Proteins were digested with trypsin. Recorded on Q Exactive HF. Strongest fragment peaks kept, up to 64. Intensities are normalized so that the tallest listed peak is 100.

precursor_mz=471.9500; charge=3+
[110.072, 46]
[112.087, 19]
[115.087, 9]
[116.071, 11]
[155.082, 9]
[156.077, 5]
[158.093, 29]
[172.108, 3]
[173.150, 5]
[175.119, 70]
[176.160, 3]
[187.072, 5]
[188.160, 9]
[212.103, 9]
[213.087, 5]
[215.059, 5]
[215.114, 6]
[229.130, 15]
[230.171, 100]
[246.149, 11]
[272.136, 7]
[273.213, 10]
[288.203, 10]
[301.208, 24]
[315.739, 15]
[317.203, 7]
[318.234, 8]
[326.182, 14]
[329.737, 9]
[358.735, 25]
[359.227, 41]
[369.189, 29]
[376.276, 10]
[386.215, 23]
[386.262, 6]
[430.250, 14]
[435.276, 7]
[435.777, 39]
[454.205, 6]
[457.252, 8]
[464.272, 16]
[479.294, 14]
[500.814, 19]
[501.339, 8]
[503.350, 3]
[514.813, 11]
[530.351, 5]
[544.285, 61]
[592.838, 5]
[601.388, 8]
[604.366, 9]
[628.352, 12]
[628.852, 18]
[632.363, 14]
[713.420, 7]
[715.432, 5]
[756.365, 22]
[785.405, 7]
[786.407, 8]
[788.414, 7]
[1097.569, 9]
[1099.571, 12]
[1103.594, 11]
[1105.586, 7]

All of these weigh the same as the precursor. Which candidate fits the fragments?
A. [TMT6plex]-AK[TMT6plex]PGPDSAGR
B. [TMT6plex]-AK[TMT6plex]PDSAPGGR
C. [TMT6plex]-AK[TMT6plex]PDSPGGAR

Option B, [TMT6plex]-AK[TMT6plex]PDSAPGGR. Matched b and y fragment ions: 4 for A, 11 for B and 9 for C.

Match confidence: fairly confident, 90%
Assignments: imm R-17 = 112.087, y1-17 = 158.093, y1 = 175.119, internal-PGG = 212.103, y2-17 = 215.114, y5^2 = 229.130, whole tag = 230.171, y3-17 = 272.136, a1 = 273.213, b1 = 301.208, b2^2 = 329.737, y4-17 = 369.189, y4 = 386.215, b4^2 = 435.777, y5 = 457.252, b5^2 = 479.294, b6^2 = 514.813, y6 = 544.285, y8 = 756.365